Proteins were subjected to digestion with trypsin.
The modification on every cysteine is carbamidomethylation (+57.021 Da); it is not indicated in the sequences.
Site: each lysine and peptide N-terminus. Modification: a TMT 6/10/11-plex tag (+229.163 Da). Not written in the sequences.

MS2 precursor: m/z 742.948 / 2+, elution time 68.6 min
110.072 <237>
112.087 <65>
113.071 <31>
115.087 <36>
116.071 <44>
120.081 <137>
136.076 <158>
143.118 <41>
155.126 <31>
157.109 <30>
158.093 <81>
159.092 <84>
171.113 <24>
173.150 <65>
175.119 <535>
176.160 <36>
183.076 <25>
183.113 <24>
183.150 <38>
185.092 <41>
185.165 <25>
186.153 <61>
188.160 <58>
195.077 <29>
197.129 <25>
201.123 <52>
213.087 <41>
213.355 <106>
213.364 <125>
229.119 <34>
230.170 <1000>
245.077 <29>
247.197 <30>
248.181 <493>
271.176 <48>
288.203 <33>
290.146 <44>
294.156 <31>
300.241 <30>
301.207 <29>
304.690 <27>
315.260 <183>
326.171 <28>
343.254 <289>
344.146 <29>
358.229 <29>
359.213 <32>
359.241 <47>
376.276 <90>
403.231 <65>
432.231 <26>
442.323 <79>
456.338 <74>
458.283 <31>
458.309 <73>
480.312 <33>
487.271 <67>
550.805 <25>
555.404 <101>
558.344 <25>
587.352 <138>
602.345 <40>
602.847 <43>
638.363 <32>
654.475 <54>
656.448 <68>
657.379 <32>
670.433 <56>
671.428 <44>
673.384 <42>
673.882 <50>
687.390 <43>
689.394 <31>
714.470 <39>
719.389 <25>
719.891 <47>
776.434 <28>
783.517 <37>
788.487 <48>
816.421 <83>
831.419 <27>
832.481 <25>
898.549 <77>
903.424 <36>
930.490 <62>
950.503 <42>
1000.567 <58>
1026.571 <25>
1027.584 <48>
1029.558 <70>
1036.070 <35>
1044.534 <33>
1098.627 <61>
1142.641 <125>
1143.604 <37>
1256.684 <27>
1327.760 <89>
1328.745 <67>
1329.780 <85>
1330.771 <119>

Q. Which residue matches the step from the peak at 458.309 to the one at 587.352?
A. gap=129.043; residue=glutamate (E); residue mass=129.043

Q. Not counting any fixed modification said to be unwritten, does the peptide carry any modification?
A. No, nothing to report.

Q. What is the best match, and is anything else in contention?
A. ILVVEDEAVIR
Assignment confidence: 0.99

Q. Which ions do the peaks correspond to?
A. 175.119 [y1], 288.203 [y2], 458.309 [y4], 587.352 [y5], 831.419 [y7], 930.490 [y8], 1029.558 [y9], 1142.641 [y10], 343.254 [b1], 456.338 [b2], 555.404 [b3], 654.475 [b4], 783.517 [b5], 898.549 [b6], 1027.584 [b7], 1098.627 [b8], 157.109 [y1-H2O], 158.093 [y1-NH3], 271.176 [y2-NH3], 315.260 [a1], 344.146 [int(VED)], 112.087 [Imm-R-NH3], 230.170 [intact tag]
Likely also present: LVIDAQVDLDR, 2+, precursor 743.43. Ions: 290.146 [y2], 403.231 [y3], 442.323 [b2], 670.433 [b4], 816.421 [y7], 1044.534 [y9], 1143.604 [y10]